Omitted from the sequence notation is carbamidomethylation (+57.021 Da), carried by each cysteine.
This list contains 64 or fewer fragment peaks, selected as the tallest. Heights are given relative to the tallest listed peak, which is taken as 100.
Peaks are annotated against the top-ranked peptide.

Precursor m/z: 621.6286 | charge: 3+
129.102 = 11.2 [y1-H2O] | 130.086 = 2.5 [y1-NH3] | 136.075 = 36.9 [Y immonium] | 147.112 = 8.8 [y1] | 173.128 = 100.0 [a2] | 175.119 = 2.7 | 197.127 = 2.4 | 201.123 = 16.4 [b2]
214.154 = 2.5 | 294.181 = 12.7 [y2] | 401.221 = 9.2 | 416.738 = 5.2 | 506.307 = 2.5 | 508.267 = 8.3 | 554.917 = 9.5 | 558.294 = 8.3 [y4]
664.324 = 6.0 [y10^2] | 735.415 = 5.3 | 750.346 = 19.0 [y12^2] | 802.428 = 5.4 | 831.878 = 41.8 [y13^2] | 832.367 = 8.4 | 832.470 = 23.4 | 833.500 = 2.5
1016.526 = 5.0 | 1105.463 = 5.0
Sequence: SLYGDHDRFVDTYFK [90%]
Calculated mass: 1861.8635 Da; Bonds covered: 6 of 14; Protein: Acetyl-coenzyme A synthetase 1 (acsA1, Q88EH6); Residues: 476-490; Stretches of unproven order: S1-L2, G4-D5, H6-D11, T12-Y13

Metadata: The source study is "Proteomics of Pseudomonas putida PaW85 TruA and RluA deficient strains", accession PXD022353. The sample comes from Pseudomonas putida KT2440. The proteins had been digested by trypsin. The spectra were recorded on LTQ Orbitrap XL.